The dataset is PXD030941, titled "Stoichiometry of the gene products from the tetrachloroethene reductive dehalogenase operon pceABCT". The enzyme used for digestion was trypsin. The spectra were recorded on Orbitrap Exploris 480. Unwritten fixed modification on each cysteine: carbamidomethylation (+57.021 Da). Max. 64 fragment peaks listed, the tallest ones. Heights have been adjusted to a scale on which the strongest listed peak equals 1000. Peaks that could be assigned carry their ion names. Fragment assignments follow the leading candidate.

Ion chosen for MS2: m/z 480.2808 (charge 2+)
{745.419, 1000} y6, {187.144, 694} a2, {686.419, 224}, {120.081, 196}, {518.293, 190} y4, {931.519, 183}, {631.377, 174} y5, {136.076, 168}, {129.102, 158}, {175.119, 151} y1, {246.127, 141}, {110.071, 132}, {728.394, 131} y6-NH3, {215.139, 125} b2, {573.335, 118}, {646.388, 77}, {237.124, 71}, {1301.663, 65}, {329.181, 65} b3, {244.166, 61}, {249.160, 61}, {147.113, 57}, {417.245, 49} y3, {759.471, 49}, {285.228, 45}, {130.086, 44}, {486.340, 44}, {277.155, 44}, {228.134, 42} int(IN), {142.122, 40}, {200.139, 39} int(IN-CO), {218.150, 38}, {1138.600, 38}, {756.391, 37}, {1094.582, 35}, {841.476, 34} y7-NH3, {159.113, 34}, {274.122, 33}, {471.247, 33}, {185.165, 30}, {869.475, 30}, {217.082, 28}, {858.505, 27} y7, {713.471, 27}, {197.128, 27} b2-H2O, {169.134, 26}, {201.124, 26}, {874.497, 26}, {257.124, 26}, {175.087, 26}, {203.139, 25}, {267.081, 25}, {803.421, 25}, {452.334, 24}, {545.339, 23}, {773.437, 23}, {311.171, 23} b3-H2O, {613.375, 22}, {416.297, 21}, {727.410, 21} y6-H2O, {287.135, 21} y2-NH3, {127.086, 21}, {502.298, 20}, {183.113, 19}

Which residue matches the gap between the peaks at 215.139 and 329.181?
Here the gap is 114.042, a match for asparagine (N) with its residue mass of 114.043.

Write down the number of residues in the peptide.
The peptide has 8 residues.

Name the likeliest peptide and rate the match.
  TINLTLER - 0.99